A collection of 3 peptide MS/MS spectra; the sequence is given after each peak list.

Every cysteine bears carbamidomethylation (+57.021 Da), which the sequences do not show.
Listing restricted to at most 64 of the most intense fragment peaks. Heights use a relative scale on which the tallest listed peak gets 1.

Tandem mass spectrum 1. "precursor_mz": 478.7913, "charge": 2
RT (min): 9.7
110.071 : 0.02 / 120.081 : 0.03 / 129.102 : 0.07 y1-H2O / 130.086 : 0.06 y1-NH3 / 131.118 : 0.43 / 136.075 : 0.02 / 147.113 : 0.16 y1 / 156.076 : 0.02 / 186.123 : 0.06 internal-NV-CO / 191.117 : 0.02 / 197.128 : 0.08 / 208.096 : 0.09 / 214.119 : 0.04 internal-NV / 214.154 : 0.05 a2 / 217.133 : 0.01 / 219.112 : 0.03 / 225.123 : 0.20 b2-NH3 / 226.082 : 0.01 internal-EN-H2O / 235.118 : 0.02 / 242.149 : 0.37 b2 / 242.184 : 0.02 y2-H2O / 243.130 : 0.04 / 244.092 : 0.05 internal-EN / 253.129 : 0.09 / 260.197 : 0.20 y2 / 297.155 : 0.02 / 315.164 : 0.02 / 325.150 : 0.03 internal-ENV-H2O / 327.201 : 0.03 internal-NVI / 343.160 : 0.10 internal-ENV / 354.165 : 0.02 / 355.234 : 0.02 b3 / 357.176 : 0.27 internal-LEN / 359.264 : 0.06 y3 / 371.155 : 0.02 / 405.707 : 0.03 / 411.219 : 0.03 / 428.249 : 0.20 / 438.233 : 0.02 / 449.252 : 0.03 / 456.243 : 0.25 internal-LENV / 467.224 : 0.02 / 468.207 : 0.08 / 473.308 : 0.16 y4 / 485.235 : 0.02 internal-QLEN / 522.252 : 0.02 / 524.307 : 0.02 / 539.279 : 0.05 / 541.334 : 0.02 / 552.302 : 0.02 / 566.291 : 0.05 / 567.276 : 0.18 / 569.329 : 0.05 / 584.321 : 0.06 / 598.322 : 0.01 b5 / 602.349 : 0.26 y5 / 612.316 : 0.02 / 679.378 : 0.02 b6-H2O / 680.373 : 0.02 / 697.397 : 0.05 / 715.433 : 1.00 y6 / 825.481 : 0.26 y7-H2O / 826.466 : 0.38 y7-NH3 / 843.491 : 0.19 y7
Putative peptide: LQLENVIK (prob. 0.99)
PTMs: none; Molecular formula: C43H77N11O13; Precursor mass error: -2.3 ppm; Bonds covered: 7 of 7

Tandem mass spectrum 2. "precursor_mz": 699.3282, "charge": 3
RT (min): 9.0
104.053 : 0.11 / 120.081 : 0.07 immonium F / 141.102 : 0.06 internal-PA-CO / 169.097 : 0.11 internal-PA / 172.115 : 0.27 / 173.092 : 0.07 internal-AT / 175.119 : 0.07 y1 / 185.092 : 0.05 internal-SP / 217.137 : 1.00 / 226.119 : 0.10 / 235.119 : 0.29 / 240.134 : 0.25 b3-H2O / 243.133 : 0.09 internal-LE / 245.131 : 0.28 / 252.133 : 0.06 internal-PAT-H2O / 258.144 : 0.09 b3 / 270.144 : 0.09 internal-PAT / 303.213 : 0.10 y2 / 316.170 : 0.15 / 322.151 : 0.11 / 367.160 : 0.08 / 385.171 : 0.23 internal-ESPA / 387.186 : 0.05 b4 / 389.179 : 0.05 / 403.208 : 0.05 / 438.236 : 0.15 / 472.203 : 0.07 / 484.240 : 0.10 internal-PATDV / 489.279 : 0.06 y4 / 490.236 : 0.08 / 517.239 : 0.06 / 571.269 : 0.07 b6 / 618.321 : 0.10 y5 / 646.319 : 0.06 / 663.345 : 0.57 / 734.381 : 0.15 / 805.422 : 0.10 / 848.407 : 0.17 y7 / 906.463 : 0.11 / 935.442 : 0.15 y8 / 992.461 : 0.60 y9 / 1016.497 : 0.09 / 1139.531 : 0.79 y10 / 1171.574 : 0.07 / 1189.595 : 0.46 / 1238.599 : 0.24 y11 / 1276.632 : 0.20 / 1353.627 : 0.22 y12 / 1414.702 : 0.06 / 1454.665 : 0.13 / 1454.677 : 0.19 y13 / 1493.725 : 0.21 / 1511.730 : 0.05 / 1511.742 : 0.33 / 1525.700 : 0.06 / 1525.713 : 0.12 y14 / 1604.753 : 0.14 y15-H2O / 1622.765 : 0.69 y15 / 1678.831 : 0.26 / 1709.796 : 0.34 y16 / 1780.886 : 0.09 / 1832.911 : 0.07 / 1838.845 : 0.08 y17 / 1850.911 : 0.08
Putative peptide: GSLESPATDVFGSTEEGEKR (prob. 0.99)
PTMs: none; Molecular formula: C87H138N24O36; Precursor mass error: -3.7 ppm; Bonds covered: 15 of 19

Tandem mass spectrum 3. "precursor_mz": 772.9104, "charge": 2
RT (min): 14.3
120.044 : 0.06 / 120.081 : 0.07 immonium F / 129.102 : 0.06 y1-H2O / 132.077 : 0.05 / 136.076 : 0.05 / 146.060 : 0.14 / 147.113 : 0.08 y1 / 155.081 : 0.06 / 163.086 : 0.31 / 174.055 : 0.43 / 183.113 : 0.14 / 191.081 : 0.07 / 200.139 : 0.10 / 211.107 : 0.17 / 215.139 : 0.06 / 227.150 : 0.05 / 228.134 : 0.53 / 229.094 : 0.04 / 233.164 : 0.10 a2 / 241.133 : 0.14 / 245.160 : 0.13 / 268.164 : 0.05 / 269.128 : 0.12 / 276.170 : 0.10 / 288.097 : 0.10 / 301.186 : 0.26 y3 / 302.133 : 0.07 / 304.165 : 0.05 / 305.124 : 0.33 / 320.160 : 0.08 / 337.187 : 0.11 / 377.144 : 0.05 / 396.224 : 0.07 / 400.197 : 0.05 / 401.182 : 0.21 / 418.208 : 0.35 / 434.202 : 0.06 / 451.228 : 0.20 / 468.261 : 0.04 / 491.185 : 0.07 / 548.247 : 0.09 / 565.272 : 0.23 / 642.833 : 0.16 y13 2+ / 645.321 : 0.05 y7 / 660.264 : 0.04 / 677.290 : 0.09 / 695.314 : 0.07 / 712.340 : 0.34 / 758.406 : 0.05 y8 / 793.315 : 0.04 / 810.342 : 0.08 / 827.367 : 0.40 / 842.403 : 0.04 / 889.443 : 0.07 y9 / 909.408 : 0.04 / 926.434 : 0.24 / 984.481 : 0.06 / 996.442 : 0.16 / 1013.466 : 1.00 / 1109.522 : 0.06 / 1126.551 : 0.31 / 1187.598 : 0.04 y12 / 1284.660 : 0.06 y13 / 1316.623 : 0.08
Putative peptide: FIPGLQMLSDAAPGK (prob. 0.90)
PTMs: none; Molecular formula: C70H113N17O20S; Precursor mass error: -0.4 ppm; Bonds covered: 7 of 14

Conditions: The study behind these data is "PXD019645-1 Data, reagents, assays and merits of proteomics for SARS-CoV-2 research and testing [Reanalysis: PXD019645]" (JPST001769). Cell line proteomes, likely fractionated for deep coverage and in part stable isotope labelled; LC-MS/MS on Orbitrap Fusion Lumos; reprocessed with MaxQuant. enzyme=trypsin. The instrument in this experiment was Orbitrap Fusion Lumos.